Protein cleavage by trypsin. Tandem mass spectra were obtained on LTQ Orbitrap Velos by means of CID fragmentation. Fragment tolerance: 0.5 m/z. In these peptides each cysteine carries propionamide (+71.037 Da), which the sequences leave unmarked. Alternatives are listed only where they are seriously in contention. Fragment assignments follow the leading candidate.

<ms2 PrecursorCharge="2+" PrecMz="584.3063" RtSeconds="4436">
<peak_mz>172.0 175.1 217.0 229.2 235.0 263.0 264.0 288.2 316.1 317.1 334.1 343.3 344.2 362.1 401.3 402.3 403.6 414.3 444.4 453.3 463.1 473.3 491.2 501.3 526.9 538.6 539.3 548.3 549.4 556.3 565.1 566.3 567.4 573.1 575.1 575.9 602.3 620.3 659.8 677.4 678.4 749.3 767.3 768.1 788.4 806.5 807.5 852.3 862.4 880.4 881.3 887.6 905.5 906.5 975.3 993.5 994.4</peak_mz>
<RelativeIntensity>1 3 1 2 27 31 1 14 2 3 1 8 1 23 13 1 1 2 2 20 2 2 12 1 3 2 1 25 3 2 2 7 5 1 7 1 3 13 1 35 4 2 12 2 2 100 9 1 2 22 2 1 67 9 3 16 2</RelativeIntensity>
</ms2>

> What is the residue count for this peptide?
It has 9 residues.

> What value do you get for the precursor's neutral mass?
1166.598 Da, obtained as 2 × (m/z − 1.00728).

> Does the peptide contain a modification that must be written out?
No, there is none to report.

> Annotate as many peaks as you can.
175.1 = y1; 288.2 = y2; 401.3 = y3; 548.3 = y4; 677.4 = y5; 806.5 = y6; 905.5 = y7; 453.3 = y7(2+); 526.9 = y8(2+); 263.0 = b2; 362.1 = b3; 491.2 = b4; 620.3 = b5; 767.3 = b6; 880.4 = b7; 993.5 = b8; 788.4 = y6-18; 602.3 = b5-18; 749.3 = b6-18; 862.4 = b7-18; 975.3 = b8-18; 235.0 = a2; 402.3 = y3 isotope; 549.4 = y4 isotope; 678.4 = y5 isotope; 768.1 = b6 isotope; 807.5 = y6 isotope; 881.3 = b7 isotope; 906.5 = y7 isotope; 994.4 = b8 isotope

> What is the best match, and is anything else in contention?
{"DFVEEFILR": "firm"}

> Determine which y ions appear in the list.
y1, y2, y3, y4, y5, y6, y7 and y8.

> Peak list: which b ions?
b2, b3, b4, b5, b6, b7 and b8.

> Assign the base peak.
m/z 806.5 is y6: the last 6 residues (EEFILR), charge 1+.